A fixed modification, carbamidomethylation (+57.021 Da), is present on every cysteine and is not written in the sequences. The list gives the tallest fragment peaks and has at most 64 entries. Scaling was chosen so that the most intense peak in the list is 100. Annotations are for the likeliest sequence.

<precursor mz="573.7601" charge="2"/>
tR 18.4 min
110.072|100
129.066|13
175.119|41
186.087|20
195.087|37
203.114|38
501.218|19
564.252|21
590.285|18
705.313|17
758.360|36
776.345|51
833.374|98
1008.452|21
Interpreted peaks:
129.066  b_2+
175.119  y_1+
186.087  b_3+
501.218  y_11-NH3++
590.285  y_6+
705.313  y_7+
776.345  y_8+
833.374  y_9+
Interpretation: GAGQGADTAEGGR
Confidence: 0.99
Intensity explained: 52%
Backbone bonds with an ion: 7 of 12
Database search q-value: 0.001

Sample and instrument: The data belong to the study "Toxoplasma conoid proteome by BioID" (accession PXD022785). Species: Toxoplasma gondii RH. The study sought to identify conoid-associated proteins in Toxoplasma gondii tachyzoites by proximity biotinylation (BioID). Three apical bait proteins (SAS6L, RNG2, MORN3) were fused to the biotin ligase BirA*, and streptavidin-enriched proteins were compared with those from the untagged parental line by label-free spectral counting. Sample conditions: strain: RH Δku80 TATi; material: tachyzoites; treatment: biotin; dose: 150 µM; time: 24 h; medium: ED1 medium in human foreskin fibroblasts; extract: streptavidin pulldown. Proteins were subjected to digestion with trypsin. The experiment used Q Exactive as its mass spectrometer.